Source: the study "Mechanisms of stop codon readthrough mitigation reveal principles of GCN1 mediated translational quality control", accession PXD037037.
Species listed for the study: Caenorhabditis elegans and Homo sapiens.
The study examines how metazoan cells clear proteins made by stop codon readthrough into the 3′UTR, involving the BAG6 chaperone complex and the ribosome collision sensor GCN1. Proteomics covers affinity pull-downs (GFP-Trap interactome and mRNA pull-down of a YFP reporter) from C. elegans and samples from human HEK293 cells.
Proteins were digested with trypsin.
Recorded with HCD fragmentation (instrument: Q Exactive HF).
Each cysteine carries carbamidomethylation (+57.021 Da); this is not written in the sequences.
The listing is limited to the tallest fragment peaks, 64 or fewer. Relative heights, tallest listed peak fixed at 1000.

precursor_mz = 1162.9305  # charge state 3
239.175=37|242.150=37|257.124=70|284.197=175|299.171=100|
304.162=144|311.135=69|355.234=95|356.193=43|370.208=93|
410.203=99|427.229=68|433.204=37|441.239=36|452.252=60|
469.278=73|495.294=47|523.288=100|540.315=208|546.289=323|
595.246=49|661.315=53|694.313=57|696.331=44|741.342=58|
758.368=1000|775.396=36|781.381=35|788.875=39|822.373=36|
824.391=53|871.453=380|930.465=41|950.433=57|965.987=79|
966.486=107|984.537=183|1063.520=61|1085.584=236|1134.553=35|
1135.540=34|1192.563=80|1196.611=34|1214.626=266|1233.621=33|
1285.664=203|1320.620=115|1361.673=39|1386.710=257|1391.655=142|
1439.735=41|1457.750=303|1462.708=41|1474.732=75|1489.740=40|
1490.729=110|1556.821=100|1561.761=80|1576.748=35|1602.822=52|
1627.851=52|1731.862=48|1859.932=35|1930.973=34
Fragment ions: int(QL) at 242.150; int(QQ) at 257.124; b3 at 284.197; int(IAN) at 299.171; y2 at 304.162; b4 at 355.234; int(VQQ) at 356.193; int(QQL) at 370.208; y7-H2O++ at 427.229; y3 at 433.204; b5-NH3 at 452.252; b5 at 469.278; b6-NH3 at 523.288; b6 at 540.315; y4 at 546.289; int(PSSDAH) at 595.246; y5 at 661.315; y6-NH3 at 741.342; y6 at 758.368; y7 at 871.453; b18++ at 930.465; b19++ at 965.987; b19++ isotope at 966.486; y8 at 984.537; y9 at 1085.584; b12 at 1134.553; y10-H2O at 1196.611; y10 at 1214.626; b13 at 1233.621; y11 at 1285.664; b14 at 1361.673; y12 at 1386.710; y13-H2O at 1439.735; y13 at 1457.750; b15 at 1489.740; y14 at 1556.821; b16 at 1602.822; y15 at 1627.851; b17 at 1731.862; b18 at 1859.932; b19 at 1930.973
Top hit: AVIANAPSSDAHVQQLEQAVATAETLIPDLEER (confidence 99%)
Modifications: none | Mass error: +1.7 ppm | Protein: Nuclear anchorage protein 1 (anc-1, Q9N4M4) | Neutral mass: 3485.770 Da | Stretches of unproven order: A1-I3, P7-H12, E32-R33